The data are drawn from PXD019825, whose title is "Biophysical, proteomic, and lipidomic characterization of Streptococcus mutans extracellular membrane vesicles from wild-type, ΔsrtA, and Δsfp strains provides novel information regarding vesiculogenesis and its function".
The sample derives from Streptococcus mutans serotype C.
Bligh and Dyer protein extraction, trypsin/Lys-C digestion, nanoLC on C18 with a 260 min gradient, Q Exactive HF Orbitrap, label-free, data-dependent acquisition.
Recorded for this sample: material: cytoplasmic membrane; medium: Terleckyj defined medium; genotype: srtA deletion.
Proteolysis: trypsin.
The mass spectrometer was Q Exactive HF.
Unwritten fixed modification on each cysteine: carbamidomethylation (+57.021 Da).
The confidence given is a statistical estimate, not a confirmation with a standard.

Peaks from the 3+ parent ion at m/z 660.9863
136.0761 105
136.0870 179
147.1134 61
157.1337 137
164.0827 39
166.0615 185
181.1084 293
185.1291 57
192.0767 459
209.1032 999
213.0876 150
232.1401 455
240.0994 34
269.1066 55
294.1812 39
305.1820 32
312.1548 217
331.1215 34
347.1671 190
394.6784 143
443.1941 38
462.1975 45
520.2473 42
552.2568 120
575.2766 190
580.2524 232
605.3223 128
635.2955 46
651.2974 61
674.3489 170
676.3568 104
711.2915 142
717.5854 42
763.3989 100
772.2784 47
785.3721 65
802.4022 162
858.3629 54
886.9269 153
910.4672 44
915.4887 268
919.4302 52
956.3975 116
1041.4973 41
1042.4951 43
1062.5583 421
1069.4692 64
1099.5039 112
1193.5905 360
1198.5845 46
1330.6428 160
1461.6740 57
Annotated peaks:
- 232.1401: y2 +GR
- 347.1671: y3 +D
- 462.1975: y4 +D
- 575.2766: y5 +L
- 674.3489: y6 +V
- 802.4022: y7 +Q
- 915.4887: y8 +L
- 1062.5583: y9 +F
- 1193.5905: y10 +M
- 1330.6428: y11 +H
- 886.9269: y15 2+
- 209.1032: b2 +AH
- 520.2473: b5 +PDV
- 651.2974: b6 +M
- 394.6784: b7 2+ +H
- 785.3721: y7-NH3
- 181.1084: a2
- 213.0876: int. PD
- 269.1066: int. MH
- 312.1548: int. PDV
- 443.1941: int. PDVM
- 580.2524: int. PDVMH
- 711.2915: int. PDVMHM
Proposed peptide: AHPDVMHMFLQVLDDGR - firm, 99%
Calculated monoisotopic mass: 1979.9346 Da; Share of listed intensity explained: 66%; Backbone bonds with an ion: 12 of 16; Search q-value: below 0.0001; From protein: ATP-dependent Clp protease ATP-binding subunit (IGS65_005135, A0AAX1JZI0); Location: 565-581; Taxon: Streptococcus mutans